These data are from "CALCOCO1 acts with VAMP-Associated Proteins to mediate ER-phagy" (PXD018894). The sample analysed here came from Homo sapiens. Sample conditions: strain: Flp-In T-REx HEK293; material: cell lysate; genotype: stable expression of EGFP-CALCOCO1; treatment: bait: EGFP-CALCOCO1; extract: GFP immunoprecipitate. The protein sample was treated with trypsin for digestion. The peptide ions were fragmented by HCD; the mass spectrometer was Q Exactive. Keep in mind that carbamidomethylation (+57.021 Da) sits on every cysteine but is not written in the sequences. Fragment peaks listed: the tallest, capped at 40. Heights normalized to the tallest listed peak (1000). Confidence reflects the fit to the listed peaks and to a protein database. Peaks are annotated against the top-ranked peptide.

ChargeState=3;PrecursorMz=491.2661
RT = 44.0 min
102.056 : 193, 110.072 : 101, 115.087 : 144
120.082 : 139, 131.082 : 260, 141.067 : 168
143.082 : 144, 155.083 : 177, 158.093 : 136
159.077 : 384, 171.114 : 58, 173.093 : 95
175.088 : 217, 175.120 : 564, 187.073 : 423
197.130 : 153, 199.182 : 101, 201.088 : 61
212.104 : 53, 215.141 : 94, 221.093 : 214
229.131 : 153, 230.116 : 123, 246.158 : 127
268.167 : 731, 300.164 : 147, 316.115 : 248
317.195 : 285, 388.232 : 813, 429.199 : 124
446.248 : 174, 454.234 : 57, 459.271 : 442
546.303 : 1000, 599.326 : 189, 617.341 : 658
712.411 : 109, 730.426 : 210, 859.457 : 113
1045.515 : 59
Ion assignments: none
Ranked matches: none found
Precursor neutral mass: 1470.776 Da